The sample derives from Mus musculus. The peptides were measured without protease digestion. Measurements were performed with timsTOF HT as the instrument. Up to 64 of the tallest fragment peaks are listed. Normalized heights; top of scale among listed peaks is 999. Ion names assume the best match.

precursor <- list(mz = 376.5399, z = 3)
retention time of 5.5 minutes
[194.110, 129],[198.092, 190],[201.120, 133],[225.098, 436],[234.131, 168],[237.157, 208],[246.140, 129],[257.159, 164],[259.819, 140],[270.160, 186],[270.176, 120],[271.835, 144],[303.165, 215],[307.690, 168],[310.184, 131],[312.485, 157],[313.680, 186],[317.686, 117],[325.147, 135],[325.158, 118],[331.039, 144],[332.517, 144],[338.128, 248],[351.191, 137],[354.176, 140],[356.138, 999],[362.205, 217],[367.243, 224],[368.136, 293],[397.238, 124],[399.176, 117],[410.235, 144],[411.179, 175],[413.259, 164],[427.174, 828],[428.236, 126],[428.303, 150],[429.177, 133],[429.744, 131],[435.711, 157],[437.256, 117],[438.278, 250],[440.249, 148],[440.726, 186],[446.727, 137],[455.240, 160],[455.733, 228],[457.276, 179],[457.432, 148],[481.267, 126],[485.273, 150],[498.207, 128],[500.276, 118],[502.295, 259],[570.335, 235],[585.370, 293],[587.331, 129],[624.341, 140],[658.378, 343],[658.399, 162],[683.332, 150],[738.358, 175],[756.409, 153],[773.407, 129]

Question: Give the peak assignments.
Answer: 356.138 is b3, 427.174 is b4, 225.098 is b2, 502.295 is y5, 338.128 is b3-H2O, 411.179 is int HMAA, 257.159 is int AKG, 485.273 is y5-NH3, 683.332 is b7, 246.140 is y2, 498.207 is b5, 399.176 is a4

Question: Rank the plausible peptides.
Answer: SHMAAKGKANL
Est. probability: 0.99

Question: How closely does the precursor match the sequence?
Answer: Calculated m/z 376.5378 implies an error of +5.5 ppm.

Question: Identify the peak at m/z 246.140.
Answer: m/z 246.140 is y2: the last 2 residues (NL), charge 1+.

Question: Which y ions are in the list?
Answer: y2 and y5.